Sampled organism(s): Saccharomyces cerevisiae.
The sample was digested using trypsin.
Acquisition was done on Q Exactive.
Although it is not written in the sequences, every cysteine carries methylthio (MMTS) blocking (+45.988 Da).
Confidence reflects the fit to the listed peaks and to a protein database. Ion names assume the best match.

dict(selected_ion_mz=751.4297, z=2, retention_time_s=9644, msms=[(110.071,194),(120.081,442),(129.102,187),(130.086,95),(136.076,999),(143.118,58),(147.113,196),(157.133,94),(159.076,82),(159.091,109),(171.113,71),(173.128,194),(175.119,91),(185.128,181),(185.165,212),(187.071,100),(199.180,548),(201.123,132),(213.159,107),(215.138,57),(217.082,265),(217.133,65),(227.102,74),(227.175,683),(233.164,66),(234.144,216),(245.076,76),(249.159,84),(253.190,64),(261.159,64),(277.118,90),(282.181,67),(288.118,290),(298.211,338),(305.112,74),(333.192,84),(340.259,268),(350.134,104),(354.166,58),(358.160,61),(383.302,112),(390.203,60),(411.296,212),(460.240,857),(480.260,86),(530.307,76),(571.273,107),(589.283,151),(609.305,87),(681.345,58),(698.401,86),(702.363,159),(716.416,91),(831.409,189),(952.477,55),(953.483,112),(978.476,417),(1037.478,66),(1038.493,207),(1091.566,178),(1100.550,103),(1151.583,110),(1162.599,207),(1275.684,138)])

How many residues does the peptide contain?
Its length is 13 residues.

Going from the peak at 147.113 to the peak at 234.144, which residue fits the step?
Subtraction gives 87.031, which matches the residue mass of serine (S) (87.032).

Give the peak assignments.
147.113 y1 +K
234.144 y2 +S
460.240 y4 +PE
589.283 y5 +E
702.363 y6 +I
831.409 y7 +E
978.476 y8 +F
1091.566 y9 +L
1162.599 y10 +A
1275.684 y11 +L
227.175 b2 +LL
340.259 b3 +L
411.296 b4 +A
129.102 y1-H2O
130.086 y1-NH3
571.273 y5-H2O
199.180 a2
383.302 a4
157.133 int. LA-CO
185.128 int. LA
217.082 int. ES
227.102 int. EP
233.164 int. LF-CO
261.159 int. LF
277.118 int. FE
298.211 int. LLA
390.203 int. LFE
120.081 F immonium

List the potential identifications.
LLLALFEIEPESK, 99%

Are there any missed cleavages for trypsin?
Missed cleavages: none.

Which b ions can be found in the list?
b2, b3 and b4.

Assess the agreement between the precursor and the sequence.
A theoretical m/z of 751.4292 puts the error at +0.6 ppm.

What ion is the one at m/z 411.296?
The ion at m/z 411.296 is b4, corresponding to the first 4 residues (LLLA), charge 1+.